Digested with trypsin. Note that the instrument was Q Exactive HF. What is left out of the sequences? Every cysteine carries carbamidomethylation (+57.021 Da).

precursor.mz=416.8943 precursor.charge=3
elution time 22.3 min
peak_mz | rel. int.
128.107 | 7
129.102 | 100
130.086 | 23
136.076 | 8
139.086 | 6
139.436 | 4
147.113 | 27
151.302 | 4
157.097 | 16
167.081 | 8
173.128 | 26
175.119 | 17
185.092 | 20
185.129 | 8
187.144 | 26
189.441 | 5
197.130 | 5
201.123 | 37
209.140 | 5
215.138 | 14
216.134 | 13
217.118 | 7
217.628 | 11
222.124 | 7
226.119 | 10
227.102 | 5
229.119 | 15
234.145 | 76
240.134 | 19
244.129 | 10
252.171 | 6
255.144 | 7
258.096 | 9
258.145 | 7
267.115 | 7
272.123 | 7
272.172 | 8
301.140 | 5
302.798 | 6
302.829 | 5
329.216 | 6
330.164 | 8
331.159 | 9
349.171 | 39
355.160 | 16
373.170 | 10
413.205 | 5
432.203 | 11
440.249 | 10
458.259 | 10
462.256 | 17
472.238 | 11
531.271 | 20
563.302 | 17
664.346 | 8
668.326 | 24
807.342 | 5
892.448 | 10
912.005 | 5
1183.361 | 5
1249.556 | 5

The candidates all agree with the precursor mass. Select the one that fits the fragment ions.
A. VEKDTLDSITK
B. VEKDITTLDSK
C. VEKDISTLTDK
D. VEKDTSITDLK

VEKDITTLDSK, option B. In terms of matched b and y ions, the counts are 5 for A, 9 for B, 5 for C and 4 for D.

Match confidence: 99%
Interpreted peaks: y1 (147.11), y2 (234.15), y3 (349.17), y4 (462.26), y5 (563.30), y6 (664.35), y8 (892.45), b2 (229.12), b4 (472.24), y1-H2O (129.10), y1-NH3 (130.09), y2-H2O (216.13), y2-NH3 (217.12), y3-H2O (331.16), a2 (201.12), a3 (329.22), internal DIT (330.16), internal EKD-H2O (355.16), internal EKD (373.17), internal KDIT (458.26)